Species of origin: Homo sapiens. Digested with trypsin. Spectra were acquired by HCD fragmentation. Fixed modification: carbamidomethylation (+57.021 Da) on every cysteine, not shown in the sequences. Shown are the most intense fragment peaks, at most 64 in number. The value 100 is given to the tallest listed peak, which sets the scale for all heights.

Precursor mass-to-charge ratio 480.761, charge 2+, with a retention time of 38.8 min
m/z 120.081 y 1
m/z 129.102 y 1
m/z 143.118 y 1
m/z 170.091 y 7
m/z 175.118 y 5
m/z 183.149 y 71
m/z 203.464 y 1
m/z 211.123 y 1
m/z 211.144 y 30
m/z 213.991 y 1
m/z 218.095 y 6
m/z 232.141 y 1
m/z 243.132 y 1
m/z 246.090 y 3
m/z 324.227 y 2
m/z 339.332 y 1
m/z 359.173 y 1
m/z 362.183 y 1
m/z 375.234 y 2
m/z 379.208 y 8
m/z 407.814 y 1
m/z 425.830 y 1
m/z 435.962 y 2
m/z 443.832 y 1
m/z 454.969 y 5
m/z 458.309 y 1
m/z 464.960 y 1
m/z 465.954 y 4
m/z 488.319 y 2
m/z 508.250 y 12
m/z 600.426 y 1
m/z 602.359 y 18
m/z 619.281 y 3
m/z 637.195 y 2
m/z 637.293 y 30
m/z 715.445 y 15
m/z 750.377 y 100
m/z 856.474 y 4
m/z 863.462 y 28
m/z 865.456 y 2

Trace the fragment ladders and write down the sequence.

With m/z 480.761 and charge 2+, the precursor has a neutral mass of 959.507 Da.

y-ion ladder, read starting at the C-terminus, from H2O plus a proton (19.018):
y1 175.118: +156.100 = R
y2 232.141: +57.023 = G
y3 379.208: +147.067 = F
y4 508.250: +129.042 = E
y5 637.293: +129.043 = E
y6 750.377: +113.084 = L/I
y7 863.462: +113.085 = L/I
From the end of the y ladder to the whole peptide (MH+): 97.05 = P

In the b series, reading runs from the N-terminus and begins at a proton (1.007):
b2 211.144: +210.137 = a gap consistent with L/I + P
b3 324.227: +113.083 = L/I

Matched peptide: PILEEFGR. Calculated mass: 959.508 Da. Telling L from I takes more than these masses.

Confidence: almost certain, 99%
Peak labels: F immonium 120.08, y1 175.12, a2 183.15, b2 211.14, y2 232.14, internal-LE 243.13, b3 324.23, y3-17 362.18, y3 379.21, y4 508.25, y5-18 619.28, y5 637.29, y6 750.38, y7 863.46